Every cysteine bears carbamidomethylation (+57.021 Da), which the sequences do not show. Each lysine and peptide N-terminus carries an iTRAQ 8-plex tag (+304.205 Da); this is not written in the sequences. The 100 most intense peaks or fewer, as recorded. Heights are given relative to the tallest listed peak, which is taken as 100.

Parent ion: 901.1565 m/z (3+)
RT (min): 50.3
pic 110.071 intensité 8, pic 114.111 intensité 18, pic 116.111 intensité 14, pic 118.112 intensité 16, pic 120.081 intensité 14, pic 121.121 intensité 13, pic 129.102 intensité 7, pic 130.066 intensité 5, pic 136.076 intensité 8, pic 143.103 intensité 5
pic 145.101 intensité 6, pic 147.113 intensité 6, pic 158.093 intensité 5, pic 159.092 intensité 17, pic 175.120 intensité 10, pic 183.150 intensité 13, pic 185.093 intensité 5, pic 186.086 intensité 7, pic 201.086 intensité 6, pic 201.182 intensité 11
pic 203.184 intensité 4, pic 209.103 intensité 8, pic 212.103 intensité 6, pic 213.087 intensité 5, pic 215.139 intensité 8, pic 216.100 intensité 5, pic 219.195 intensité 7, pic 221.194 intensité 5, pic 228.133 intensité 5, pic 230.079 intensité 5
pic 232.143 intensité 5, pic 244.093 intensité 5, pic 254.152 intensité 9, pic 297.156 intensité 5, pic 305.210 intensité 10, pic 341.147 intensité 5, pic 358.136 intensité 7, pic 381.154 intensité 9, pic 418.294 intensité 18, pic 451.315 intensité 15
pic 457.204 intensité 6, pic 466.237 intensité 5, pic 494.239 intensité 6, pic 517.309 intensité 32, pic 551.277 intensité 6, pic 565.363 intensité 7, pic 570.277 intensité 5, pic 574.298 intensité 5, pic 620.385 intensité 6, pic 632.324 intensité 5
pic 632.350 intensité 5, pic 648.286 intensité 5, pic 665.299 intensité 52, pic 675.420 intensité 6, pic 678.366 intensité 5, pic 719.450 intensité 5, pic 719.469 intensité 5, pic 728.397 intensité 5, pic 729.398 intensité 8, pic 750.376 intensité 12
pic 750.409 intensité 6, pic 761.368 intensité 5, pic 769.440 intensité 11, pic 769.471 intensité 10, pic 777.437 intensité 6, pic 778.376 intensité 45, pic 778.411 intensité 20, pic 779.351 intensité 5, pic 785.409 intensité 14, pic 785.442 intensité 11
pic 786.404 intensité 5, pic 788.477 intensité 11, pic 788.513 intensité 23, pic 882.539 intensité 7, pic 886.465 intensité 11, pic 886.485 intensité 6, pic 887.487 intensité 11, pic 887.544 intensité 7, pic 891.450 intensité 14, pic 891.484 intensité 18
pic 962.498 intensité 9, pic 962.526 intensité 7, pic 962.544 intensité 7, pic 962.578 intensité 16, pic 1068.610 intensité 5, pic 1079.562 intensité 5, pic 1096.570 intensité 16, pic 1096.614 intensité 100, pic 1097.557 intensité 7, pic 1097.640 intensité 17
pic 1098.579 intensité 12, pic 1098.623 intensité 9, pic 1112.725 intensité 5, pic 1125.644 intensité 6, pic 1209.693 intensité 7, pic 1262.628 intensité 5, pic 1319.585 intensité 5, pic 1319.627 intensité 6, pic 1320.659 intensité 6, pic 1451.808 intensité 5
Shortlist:
1. LTTVSVGVQGSGWGWLGFNK 90%
Modified residues: only the fixed ones; Formula: C111[13C]14H193N31[15N]2O33; Bonds covered: 11 of 19; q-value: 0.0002; Protein: Superoxide dismutase (SOD2, A0ABI7Z3P6); Residues: 135-154; Neutral mass: 2700.448 Da
Explained peaks: reporter ion = 114.111 | b1 = 418.294 | imm W = 159.092 | reporter ion = 118.112 | b7 = 962.578 | y1 = 451.315 | reporter ion = 116.111 | reporter ion = 121.121 | b5-H2O = 788.477 | y4 = 769.440 | tag ion = 305.210 | y2 = 565.363 | b6-H2O = 887.544 | y5 = 882.539 | y7 = 1125.644 | b3 = 620.385 | b4 = 719.469 | y6 = 1068.610 | y10^2 = 728.397

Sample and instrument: The analysed material came from Felis catus. Sample conditions: time: 7 days post-infection. Protease used: trypsin. Tandem mass spectra were obtained on TripleTOF 5600.